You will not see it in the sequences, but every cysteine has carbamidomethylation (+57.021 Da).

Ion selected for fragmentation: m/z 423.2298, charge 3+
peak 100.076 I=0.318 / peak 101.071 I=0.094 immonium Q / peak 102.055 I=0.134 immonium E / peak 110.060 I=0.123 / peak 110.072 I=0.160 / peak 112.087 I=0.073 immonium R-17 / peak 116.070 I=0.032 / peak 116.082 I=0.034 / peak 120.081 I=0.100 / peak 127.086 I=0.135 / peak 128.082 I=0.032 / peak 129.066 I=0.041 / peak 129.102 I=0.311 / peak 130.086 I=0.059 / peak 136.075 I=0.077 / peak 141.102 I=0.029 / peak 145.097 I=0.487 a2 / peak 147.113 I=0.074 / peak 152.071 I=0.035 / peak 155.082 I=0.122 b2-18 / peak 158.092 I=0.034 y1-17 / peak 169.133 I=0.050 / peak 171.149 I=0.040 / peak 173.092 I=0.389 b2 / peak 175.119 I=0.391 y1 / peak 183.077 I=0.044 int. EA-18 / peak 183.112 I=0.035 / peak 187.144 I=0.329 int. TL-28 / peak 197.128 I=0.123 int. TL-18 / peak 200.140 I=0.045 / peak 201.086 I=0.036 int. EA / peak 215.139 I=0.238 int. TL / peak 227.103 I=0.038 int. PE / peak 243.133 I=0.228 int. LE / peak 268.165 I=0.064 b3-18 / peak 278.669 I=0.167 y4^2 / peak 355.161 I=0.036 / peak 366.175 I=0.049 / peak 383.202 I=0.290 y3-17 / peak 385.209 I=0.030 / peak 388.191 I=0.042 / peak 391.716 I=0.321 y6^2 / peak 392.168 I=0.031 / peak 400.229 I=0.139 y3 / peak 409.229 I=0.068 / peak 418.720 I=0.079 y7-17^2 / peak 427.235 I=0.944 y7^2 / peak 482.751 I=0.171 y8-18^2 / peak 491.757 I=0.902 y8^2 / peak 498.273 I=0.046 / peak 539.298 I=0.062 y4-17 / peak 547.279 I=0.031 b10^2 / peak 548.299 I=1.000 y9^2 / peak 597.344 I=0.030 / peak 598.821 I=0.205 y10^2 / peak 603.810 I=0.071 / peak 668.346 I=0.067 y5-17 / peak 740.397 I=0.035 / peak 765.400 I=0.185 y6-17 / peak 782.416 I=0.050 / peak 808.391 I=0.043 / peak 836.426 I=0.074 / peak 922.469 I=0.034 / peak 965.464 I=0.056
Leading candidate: ATLEAPERPQR
Posterior probability: 99%
Mods: none
Elemental formula: C53H90N18O18
Calculated monoisotopic mass: 1266.6680 Da
Error: -0.4 ppm
Intensity explained: 75%
Bonds covered: 8 of 10
Protein: 4-hydroxy-3-methylbut-2-enyl diphosphate reductase (ispH, E6MGB2)
Position in protein: 649-659
Order taken from the database: P6-E7, P9-Q10

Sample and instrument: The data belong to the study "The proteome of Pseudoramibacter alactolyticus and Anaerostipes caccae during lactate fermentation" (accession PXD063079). The study covers Anaerostipes caccae and Pseudoramibacter alactolyticus. Peptides were produced with trypsin as the protease. The measurements used Q Exactive as the mass spectrometer and HCD for fragmentation.